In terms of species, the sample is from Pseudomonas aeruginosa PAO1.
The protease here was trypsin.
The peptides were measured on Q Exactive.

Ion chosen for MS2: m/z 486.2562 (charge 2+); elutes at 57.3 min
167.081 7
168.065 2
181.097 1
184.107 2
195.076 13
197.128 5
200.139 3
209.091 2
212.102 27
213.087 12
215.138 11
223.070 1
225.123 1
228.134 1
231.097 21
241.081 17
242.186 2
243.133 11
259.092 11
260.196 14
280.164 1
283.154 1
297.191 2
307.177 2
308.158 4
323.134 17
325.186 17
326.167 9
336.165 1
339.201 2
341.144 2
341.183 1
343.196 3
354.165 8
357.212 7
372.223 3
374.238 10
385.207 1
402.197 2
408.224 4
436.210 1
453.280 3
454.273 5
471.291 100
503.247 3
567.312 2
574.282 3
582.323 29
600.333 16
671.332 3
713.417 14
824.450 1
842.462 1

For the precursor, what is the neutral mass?
In daltons, 970.498, from (m/z − 1.00728) × 2.

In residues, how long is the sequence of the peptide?
It contains 8 residues.

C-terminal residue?
Lysine (K)

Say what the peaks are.
260.196  y(2)
374.238  y(3)
471.291  y(4)
600.333  y(5)
713.417  y(6)
357.212  y(6)(2+)
842.462  y(7)
259.092  b(2)
242.186  y(2)-H2O
453.280  y(4)-H2O
582.323  y(5)-H2O
824.450  y(7)-H2O
241.081  b(2)-H2O
354.165  b(3)-H2O
231.097  a(2)
184.107  internal PN-CO
200.139  internal NL-CO
212.102  internal PN
215.138  internal EI-CO
225.123  internal EI-H2O
228.134  internal NL
243.133  internal EI
323.134  internal EPN-H2O
325.186  internal PNL
341.144  internal EPN

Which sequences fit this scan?
* EEIEPNLK (prob. 99%)

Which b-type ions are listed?
b2.